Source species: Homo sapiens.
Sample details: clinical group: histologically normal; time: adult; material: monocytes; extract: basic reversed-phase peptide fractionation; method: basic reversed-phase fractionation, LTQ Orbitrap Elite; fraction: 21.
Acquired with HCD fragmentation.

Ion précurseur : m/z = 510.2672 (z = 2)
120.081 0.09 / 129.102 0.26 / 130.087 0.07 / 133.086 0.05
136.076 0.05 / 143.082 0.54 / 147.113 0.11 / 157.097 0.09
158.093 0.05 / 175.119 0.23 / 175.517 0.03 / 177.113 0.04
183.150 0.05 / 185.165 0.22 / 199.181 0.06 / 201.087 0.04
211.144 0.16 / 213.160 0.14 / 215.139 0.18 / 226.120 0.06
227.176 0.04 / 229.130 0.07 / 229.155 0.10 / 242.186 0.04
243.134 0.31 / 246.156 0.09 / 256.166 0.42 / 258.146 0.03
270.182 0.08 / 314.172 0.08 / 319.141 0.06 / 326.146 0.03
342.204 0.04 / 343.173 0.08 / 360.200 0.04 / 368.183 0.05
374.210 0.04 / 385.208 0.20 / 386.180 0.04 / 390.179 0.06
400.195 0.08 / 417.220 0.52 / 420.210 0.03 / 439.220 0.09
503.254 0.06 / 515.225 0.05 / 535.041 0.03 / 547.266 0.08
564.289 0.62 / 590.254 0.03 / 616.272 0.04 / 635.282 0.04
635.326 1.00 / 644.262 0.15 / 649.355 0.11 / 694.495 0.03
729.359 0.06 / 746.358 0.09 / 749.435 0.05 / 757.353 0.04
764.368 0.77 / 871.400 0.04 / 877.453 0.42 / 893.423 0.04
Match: (carb)-VLEAFGNAR
How sure: almost certain, 99%
Formula: C44H70N14O14; Monoisotopic mass: 1018.5196 Da; Precursor error: +0.2 ppm; Neutral mass: 1018.520 Da; Residues the ladder does not order: none
Labelled peaks: 635.326 y6, 764.368 y7, 564.289 y5, 143.082 b1, 417.220 y4, 256.166 b2, 877.453 y8, 243.134 internal LE, 175.119 y1, 385.208 b3, 215.139 internal LE-28, 746.358 y7-18, 120.081 Imm-F, 246.156 y2, 547.266 y5-17, 343.173 y3-17, 314.172 internal LEA, 400.195 y4-17, 229.130 y2-17, 390.179 internal AFGN, 319.141 internal FGN, 158.093 y1-17, 201.087 internal EA, 360.200 y3, 757.353 b7-17